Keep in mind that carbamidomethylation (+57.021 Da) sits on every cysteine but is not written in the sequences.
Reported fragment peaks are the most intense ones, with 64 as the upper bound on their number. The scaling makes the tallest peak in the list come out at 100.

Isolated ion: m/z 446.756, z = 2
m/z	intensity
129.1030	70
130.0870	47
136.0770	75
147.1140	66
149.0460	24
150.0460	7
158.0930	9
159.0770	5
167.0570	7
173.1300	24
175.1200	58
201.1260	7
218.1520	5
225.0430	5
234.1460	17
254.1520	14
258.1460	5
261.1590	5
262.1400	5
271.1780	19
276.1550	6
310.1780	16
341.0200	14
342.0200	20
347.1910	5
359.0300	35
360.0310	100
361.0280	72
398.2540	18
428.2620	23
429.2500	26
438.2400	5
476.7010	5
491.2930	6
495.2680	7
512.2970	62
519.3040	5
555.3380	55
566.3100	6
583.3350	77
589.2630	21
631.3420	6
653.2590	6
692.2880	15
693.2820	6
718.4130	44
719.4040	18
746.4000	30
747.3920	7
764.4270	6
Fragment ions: 147.1140 y1; 310.1780 y2; 398.2540 b3; 512.2970 b4; 583.3350 b5; 746.4000 b6; 129.1030 y1-H2O; 130.0870 y1-NH3; 495.2680 b4-NH3; 566.3100 b5-NH3; 555.3380 a5; 438.2400 precursor-NH3++; 136.0770 imm. Y
Top hit: RLQNAYK
Estimated probability: 0.90
Modifications: none
Elemental formula: C39H65N13O11
Cleavages seen: 4 of 6
Residues whose order the peaks leave open: R1-Q3

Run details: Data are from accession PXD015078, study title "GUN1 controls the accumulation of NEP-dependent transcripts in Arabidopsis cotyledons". The material is from Arabidopsis thaliana. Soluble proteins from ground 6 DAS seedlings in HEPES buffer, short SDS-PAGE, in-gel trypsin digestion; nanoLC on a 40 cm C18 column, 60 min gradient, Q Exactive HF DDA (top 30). Experimental condition: strain: Col-0; genotype: wild type; material: seedlings (cotyledons); treatment: lincomycin; time: 6 days after sowing; extract: soluble protein fraction. Enzymatic digestion was performed using trypsin.